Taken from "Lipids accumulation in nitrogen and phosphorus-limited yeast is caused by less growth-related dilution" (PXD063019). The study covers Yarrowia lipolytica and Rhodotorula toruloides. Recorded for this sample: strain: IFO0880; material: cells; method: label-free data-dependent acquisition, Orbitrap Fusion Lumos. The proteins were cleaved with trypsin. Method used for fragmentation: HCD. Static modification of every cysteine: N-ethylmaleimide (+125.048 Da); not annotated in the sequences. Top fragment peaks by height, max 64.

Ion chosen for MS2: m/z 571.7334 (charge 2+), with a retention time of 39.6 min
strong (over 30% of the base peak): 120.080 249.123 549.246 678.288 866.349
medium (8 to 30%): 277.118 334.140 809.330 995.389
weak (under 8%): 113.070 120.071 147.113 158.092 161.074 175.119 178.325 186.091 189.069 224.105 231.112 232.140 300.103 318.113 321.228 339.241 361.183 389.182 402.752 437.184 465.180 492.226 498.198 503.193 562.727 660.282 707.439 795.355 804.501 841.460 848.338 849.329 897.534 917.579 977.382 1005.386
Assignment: FEGMEGMEGR (near certain, 99%)
Chemical formula: C46H71N13O17S2 | Bond coverage: 9 of 9 | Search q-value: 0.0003 | Neutral mass: 1141.452 Da | Stretches of unproven order: none
Peak identities: 120.080 immonium F; 158.092 y1-NH3; 161.074 internal GM-CO; 175.119 y1; 189.069 internal GM; 232.140 y2; 249.123 a2; 277.118 b2; 300.103 internal EGM-H2O; 318.113 internal EGM; 334.140 b3; 361.183 y3; 437.184 a4; 465.180 b4; 492.226 y4; 498.198 y9²⁺; 549.246 y5; 562.727 parent-H2O²⁺; 660.282 y6-H2O; 678.288 y6; 809.330 y7; 848.338 y8-H2O; 849.329 y8-NH3; 866.349 y8; 977.382 y9-H2O; 995.389 y9